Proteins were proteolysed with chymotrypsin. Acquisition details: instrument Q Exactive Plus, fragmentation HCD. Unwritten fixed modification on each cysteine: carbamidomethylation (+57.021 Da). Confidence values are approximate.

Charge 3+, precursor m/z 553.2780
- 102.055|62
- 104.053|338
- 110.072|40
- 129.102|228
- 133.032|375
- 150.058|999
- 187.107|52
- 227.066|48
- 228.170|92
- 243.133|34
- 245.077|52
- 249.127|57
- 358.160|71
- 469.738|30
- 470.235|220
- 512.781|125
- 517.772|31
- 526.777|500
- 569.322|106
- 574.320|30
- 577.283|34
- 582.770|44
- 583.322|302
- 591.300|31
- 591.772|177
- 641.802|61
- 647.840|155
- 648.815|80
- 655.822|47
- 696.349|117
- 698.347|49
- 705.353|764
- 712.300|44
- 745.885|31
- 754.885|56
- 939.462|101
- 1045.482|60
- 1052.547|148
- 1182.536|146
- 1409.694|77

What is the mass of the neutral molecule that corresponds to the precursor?
That works out to 1656.812 Da: (m/z − 1.00728) × 3.

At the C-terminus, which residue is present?
That is methionine (M).

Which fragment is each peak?
- imm(E), 102.055
- imm(M), 104.053
- imm(H), 110.072
- y1, 150.058
- int(ED-H2O), 227.066
- b2, 228.170
- int(IE), 243.133
- int(ED), 245.077
- y2, 249.127
- int(IED), 358.160
- b8++, 470.235
- b9-H2O++, 517.772
- b9++, 526.777
- b10++, 583.322
- b11++, 647.840
- b12-H2O++, 696.349
- b12++, 705.353
- b13-H2O++, 745.885
- b13++, 754.885
- b8, 939.462
- b9, 1052.547
- b12, 1409.694

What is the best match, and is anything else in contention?
VKHTRDSDIIEDVM
Est. probability: 0.99
Also possible: n/a

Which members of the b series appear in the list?
b2, b8, b9, b10, b11, b12 and b13.